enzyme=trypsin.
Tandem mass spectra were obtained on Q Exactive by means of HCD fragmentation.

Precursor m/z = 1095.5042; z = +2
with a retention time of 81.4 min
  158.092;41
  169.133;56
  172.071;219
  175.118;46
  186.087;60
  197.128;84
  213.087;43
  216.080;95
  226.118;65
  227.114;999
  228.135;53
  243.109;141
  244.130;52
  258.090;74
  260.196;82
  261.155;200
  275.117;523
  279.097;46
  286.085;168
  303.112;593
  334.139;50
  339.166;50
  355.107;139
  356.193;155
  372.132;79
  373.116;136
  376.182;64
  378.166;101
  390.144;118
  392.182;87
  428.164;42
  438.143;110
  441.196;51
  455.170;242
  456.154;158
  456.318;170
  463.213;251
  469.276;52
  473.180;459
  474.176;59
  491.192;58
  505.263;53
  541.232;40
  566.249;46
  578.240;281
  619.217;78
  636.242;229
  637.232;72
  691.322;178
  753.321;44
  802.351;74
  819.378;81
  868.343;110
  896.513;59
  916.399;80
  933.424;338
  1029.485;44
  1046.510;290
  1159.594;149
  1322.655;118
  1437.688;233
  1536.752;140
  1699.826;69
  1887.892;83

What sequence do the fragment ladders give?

Precursor m/z 1095.5042 at 2+ works out to 2188.994 Da neutral mass.

In the y series, reading runs from the C-terminus and begins at water plus a proton (19.018):
y2 261.155: +242.137 = a gap that could be E + L/I, or K + N
y3 376.182: +115.027 = D
y4 463.213: +87.031 = S
y5 578.240: +115.027 = D
y6 691.322: +113.082 = L/I
y7 819.378: +128.056 = Q
y8 933.424: +114.046 = N
y9 1046.510: +113.086 = L/I
y10 1159.594: +113.084 = L/I
y11 1322.655: +163.061 = Y
y12 1437.688: +115.033 = D
y13 1536.752: +99.064 = V
y14 1699.826: +163.074 = Y
y16 1887.892: +188.066 = a gap that could be G + M, or S + T
Taking the last y ion from MH+ leaves 302.11 = an unread stretch

Beginning at a proton (1.007), read the b ions from the N-terminus:
b1 172.071: +171.064 = N with the terminal +57.02
b2 303.112: +131.041 = M
b3 390.144: +87.032 = S
b4 491.192: +101.048 = T
b6 753.321: +262.129 = a gap that could be V + Y
b7 868.343: +115.022 = D

Partial sequence: (+57.02)-NMSTYVDYLLNQLDSD(242.137 Da). Each L may be isoleucine.

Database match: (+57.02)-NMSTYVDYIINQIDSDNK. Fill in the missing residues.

242.137 Da is NK, whose residues add up to 242.138.
Whole peptide: calculated 2188.995 Da, measured 2188.994.

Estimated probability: 0.85
Annotation: 172.071 b(1), 228.135 internal IN, 243.109 internal NQ, 244.130 y(2)-NH3, 261.155 y(2), 275.117 a(2), 279.097 internal DY, 286.085 b(2)-NH3, 303.112 b(2), 356.193 internal INQ, 372.132 b(3)-H2O, 373.116 b(3)-NH3, 376.182 y(3), 378.166 internal YVD, 390.144 b(3), 392.182 internal DYI, 463.213 y(4), 469.276 internal IINQ, 473.180 b(4)-H2O, 491.192 b(4), 505.263 internal DYII, 541.232 internal YVDY, 578.240 y(5), 636.242 b(5)-H2O, 637.232 b(5)-NH3, 691.322 y(6), 753.321 b(6), 802.351 y(7)-NH3, 819.378 y(7), 868.343 b(7), 916.399 y(8)-NH3, 933.424 y(8), 1029.485 y(9)-NH3, 1046.510 y(9), 1159.594 y(10), 1322.655 y(11), 1437.688 y(12), 1536.752 y(13), 1699.826 y(14), 1887.892 y(16)